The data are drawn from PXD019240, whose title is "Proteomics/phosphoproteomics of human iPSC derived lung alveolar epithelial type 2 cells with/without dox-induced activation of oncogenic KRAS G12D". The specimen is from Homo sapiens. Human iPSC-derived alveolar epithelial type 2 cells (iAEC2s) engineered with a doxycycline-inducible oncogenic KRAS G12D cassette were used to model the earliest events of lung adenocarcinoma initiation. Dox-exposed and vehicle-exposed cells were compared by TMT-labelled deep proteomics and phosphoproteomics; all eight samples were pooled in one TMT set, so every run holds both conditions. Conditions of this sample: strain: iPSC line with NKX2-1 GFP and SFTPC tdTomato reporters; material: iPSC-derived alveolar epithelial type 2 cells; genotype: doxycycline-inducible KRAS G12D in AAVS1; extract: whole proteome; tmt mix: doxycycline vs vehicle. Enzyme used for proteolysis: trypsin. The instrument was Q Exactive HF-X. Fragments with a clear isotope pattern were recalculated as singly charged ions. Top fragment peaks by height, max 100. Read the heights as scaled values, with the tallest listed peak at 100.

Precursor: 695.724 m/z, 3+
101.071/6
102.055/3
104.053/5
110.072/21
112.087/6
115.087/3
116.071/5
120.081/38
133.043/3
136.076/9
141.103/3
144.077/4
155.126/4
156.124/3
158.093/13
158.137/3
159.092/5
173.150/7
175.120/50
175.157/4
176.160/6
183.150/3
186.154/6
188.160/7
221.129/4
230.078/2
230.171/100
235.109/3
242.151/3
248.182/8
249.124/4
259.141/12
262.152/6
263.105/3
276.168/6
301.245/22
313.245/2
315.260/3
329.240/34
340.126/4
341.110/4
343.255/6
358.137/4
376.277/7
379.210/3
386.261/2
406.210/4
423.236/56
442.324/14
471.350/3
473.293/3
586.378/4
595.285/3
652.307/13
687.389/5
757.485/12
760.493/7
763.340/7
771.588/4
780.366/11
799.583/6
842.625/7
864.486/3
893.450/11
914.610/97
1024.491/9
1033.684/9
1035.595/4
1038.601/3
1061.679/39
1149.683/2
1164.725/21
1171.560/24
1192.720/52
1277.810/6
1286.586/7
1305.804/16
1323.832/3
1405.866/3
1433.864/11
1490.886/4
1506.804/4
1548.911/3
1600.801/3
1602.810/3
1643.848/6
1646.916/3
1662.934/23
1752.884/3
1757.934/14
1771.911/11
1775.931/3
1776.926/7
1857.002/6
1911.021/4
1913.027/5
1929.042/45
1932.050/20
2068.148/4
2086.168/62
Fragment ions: {"y(1)": 175.120, "y(2)": 276.168, "y(3)": 423.236, "y(5)": 595.285, "y(6)": 652.307, "y(7)": 780.366, "y(8)": 893.450, "y(9)": 1024.491, "y(10)": 1171.560, "y(11)": 1286.586, "y(12)": 1643.848, "b(1)": 329.240, "b(2)": 442.324, "b(3)": 799.583, "b(4)": 914.610, "b(5)": 1061.679, "b(6)": 1192.720, "b(7)": 1305.804, "b(8)": 1433.864, "b(9)": 1490.886, "b(11)": 1662.934, "y(1)-NH3": 158.093, "y(2)-NH3": 259.141, "y(3)-NH3": 406.210, "y(7)-NH3": 763.340, "a(1)": 301.245, "a(3)": 771.588, "a(5)": 1033.684, "a(6)": 1164.725, "a(7)": 1277.810, "a(8)": 1405.866, "int(FT-CO)": 221.129, "int(GGD)": 230.078, "int(DF-CO)": 235.109, "int(IQ)": 242.151, "int(FT)": 249.124, "int(DF)": 263.105, "int(QGGD)": 358.137, "int(IK(+229.16))": 471.350, "int(K(+229.16)D)": 473.293, "int(IK(+229.16)D)": 586.378, "imm Q": 101.071, "imm M": 104.053, "imm R-NH3": 112.087, "imm F": 120.081, "tag ion": 230.171}
Proposed peptides:
- (+229.16)-VIK(+229.16)DFMIQGGDFTR (prob. 0.99)
Chemical formula: C89[13C]8H155N21[15N]2O25S; Calculated monoisotopic mass: 2084.1494 Da; Matched intensity: 67%; Cleavages seen: 12 of 13